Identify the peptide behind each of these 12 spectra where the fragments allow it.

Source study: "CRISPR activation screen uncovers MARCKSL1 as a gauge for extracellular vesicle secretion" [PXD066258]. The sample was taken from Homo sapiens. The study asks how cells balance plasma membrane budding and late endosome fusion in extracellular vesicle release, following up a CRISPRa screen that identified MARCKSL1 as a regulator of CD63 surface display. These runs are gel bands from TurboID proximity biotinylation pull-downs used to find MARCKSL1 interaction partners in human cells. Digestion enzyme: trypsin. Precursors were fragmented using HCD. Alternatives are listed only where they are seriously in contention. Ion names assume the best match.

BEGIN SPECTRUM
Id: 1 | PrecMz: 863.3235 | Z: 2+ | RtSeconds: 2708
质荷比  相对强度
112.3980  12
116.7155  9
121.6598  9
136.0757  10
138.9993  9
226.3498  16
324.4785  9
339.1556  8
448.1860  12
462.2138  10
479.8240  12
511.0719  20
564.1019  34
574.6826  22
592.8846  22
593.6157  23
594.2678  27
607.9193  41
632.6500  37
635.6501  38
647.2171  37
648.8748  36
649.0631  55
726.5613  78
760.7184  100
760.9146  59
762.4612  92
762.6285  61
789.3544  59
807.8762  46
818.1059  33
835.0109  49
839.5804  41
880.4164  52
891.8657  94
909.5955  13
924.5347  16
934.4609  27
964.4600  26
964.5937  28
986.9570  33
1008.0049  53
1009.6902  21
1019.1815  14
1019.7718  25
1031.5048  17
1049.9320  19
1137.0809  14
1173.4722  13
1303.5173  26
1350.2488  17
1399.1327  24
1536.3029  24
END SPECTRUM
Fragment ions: none made
Shortlist: unassigned
Observed mass: 1724.632 Da

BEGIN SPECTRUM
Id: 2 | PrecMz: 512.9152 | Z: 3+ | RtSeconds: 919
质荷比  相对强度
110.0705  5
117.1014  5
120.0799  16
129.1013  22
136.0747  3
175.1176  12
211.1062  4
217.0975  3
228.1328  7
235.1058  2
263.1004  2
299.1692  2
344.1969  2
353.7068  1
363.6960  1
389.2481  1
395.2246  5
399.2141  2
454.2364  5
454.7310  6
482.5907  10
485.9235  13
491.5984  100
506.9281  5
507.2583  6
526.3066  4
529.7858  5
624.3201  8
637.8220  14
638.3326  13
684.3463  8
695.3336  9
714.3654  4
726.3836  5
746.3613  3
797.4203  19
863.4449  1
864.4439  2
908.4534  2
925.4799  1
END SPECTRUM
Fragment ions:
175.1176  y1 +R
344.1969  y5^2
529.7858  y9^2
637.8220  y11^2 +SE
695.3336  y12^2 +D
263.1004  b2 +FD
235.1058  a2
120.0799  imm. F
Shortlist:
#1 FDSEKAGDREVQR (confidence 0.90)
Chemical formula: C63H101N21O24
Monoisotopic mass: 1535.7328 Da
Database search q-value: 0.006
Protein's organism: Homo sapiens
Observed mass: 1535.724 Da
Residues the ladder does not order: S3-E4, K5-D8, R9-Q12

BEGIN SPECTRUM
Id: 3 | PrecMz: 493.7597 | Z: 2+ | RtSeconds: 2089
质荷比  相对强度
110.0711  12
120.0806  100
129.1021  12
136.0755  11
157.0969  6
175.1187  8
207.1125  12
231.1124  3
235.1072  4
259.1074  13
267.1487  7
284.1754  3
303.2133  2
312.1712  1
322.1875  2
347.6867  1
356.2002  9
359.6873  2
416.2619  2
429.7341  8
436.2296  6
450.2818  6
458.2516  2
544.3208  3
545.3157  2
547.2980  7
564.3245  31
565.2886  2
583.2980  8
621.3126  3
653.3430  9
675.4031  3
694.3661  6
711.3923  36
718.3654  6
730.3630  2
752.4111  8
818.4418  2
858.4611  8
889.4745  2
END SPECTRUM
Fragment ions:
175.1187  y1 +R
322.1875  y2 +F
436.2296  y3 +N
583.2980  y4 +F
711.3923  y5 +K
356.2002  y5^2
565.2886  y4-H2O
694.3661  y5-NH3
347.6867  y5-NH3^2
259.1074  b2-NH3
267.1487  b4-H2O^2
120.0806  imm. F
Shortlist:
#1 M(ox)KKFNFR (confidence 0.90)
Chemical formula: C45H71N13O10S
Monoisotopic mass: 985.5168 Da
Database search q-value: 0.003
Protein's organism: Homo sapiens
Observed mass: 985.505 Da
Residues the ladder does not order: M1-K2

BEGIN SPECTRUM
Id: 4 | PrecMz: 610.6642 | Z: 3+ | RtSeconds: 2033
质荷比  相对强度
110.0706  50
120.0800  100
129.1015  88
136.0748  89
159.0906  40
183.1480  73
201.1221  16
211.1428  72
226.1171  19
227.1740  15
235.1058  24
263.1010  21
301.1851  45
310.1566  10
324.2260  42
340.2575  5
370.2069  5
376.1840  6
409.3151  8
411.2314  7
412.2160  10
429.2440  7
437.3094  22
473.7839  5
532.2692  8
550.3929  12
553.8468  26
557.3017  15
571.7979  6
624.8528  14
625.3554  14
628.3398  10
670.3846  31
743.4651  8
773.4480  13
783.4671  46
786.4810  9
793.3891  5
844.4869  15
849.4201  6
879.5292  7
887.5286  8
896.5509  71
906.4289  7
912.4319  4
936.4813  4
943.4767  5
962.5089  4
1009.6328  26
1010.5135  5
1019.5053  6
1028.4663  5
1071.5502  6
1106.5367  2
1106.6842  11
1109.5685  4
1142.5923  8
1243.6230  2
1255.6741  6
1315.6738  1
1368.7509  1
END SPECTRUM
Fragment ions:
1071.5502  y9
1142.5923  y10 +A
571.7979  y10^2
1255.6741  y11 +L
628.3398  y11^2
1368.7509  y12 +I
129.1015  y1-H2O
226.1171  b3-H2O
557.3017  b6-H2O
670.3846  b7-H2O
110.0706  imm. H
120.0800  imm. F
Shortlist:
#1 ATAAFILANEHNVALFK (confidence 0.60)
#2 other (confidence 0.40)
Observed mass: 1828.971 Da

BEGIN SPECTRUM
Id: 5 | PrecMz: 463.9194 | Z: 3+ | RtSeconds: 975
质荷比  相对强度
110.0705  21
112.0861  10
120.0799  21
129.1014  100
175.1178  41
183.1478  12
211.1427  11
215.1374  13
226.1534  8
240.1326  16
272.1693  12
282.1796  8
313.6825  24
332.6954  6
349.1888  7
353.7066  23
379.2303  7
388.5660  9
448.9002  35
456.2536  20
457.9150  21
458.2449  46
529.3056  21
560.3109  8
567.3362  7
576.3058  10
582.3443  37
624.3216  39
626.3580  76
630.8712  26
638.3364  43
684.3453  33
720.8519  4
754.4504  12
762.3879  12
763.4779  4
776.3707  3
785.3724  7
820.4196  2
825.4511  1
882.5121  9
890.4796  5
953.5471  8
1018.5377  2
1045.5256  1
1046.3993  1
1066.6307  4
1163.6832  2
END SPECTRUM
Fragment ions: none made
Shortlist: no confident match
Observed mass: 1388.736 Da

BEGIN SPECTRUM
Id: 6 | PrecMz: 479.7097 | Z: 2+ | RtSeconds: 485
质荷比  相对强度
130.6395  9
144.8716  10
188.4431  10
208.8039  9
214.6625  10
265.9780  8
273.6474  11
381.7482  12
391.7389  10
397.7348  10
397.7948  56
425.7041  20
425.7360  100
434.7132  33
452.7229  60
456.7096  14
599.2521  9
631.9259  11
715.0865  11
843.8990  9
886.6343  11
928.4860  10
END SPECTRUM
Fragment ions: none made
Shortlist: no confident match
Observed mass: 957.405 Da

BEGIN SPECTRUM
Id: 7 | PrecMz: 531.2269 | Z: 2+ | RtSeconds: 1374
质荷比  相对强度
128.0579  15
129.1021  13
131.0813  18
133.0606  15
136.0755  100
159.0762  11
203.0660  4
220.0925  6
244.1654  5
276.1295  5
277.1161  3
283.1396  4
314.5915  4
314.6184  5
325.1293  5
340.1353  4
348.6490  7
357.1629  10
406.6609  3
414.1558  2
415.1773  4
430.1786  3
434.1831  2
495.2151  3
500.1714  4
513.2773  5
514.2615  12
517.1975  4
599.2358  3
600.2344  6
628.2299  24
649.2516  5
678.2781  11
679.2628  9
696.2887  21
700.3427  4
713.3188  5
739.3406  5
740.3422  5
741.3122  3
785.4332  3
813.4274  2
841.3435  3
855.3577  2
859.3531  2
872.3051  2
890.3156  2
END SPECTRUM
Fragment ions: none made
Shortlist: unassigned
Observed mass: 1060.439 Da

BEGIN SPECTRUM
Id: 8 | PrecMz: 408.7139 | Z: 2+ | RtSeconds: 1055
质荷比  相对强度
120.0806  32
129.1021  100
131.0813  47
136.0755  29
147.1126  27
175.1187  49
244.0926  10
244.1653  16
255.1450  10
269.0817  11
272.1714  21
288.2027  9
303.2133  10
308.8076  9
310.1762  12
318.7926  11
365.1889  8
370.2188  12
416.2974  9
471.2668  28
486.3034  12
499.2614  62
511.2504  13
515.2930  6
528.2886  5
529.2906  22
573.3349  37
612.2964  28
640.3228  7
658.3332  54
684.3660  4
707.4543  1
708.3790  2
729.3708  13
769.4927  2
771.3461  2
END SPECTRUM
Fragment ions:
175.1187  y1 +R
272.1714  y2 +P
486.3034  y4 +TI
573.3349  y5 +S
244.0926  b2 +DQ
255.1450  y2-NH3
684.3660  y6-NH3
Shortlist:
#1 DQSTIPR (confidence 0.70)
#2 other (confidence 0.30)
Observed mass: 815.413 Da

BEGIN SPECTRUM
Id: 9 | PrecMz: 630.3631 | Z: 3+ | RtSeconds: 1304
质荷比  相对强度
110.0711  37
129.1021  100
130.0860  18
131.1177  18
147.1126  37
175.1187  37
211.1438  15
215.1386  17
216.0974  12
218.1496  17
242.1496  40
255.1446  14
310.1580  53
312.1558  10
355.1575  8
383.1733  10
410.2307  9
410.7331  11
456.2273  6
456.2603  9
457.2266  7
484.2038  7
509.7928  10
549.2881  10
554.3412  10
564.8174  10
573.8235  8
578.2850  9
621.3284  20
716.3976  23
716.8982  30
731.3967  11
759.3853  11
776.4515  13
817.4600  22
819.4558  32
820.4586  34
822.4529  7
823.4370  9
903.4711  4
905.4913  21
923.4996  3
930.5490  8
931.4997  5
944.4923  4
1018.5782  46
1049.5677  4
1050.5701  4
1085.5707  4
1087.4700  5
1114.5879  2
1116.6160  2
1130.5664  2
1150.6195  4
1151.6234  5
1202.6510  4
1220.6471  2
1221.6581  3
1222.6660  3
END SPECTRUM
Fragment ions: none made
Shortlist: not identified
Observed mass: 1888.067 Da

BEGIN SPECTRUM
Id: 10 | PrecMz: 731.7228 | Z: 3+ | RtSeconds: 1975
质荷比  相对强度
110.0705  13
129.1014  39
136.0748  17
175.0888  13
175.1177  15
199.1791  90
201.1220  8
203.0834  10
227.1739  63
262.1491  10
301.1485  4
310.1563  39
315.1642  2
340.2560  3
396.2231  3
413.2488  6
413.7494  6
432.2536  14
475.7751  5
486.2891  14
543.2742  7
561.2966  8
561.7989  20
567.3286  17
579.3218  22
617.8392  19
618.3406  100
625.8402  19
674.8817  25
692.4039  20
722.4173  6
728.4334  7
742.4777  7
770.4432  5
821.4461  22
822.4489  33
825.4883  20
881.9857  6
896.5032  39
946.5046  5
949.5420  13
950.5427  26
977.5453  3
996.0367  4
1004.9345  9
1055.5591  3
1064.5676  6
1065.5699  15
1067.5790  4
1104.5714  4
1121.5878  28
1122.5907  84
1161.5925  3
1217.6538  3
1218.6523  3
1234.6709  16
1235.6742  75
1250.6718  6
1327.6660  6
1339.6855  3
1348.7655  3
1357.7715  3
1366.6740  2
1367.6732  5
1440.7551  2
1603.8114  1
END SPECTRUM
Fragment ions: none made
Shortlist: unidentified
Observed mass: 2192.147 Da

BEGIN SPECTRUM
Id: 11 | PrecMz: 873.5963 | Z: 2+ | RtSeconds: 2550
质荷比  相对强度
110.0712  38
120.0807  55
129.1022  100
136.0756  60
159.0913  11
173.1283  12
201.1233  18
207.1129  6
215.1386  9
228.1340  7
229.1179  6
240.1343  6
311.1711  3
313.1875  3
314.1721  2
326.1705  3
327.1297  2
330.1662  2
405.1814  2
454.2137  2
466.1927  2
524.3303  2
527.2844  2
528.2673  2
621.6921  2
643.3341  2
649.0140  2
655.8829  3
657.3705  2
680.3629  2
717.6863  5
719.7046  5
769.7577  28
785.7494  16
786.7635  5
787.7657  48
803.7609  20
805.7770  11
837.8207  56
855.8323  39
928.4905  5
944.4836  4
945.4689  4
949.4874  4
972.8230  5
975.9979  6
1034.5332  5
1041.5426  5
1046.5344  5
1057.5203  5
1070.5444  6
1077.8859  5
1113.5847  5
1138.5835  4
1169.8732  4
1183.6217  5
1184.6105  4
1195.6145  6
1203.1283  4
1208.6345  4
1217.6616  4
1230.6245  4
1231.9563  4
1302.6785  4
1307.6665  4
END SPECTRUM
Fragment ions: none made
Shortlist: none found
Observed mass: 1745.178 Da

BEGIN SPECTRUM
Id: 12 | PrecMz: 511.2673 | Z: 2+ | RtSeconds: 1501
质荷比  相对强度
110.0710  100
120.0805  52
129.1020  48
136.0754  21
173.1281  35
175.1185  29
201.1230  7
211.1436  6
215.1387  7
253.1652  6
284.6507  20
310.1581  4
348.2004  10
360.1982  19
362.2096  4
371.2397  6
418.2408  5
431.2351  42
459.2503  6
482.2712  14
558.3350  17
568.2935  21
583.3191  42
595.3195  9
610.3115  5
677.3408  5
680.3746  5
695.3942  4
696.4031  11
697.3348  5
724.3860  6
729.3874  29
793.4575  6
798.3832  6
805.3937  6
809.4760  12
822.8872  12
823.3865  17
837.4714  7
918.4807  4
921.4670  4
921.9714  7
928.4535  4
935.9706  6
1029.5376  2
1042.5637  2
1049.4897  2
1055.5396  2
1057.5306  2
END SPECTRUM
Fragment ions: none made
Shortlist: unknown
Observed mass: 1020.520 Da